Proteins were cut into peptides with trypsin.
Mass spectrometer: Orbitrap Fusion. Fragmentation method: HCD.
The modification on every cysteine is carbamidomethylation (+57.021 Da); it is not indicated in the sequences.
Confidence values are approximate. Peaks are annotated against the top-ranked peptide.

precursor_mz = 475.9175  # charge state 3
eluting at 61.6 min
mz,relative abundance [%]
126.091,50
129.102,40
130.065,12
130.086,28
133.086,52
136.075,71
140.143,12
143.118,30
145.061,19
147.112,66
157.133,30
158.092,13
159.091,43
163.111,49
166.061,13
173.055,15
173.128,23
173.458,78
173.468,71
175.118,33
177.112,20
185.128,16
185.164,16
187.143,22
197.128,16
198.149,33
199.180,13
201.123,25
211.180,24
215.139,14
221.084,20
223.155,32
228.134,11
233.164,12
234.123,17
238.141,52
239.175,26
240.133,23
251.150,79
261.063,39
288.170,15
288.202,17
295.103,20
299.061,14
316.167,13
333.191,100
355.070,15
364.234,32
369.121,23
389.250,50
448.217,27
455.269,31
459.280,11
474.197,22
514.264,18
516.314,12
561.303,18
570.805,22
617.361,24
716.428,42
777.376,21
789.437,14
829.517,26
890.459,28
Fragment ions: 147.112 is y1 +K | 333.191 is y2 +W | 448.217 is y3 +D | 561.303 is y4 +I | 777.376 is y6 +SE | 890.459 is y7 +I | 514.264 is y8^2 +H | 570.805 is y9^2 +L | 173.055 is b2 +DG | 129.102 is y1-H2O | 130.086 is y1-NH3 | 316.167 is y2-NH3 | 145.061 is a2 | 364.234 is int. LLH | 159.091 is imm. W
Best candidate: DGLLHISEIDWK
Confidence: very high, 99%
Mods: none | Molecular formula: C65H100N16O20 | Calculated mass: 1424.7300 Da | Mass error: +0.5 ppm | Cleavages seen: 9 of 11 | Order not shown by the fragments: D1-G2, S7-E8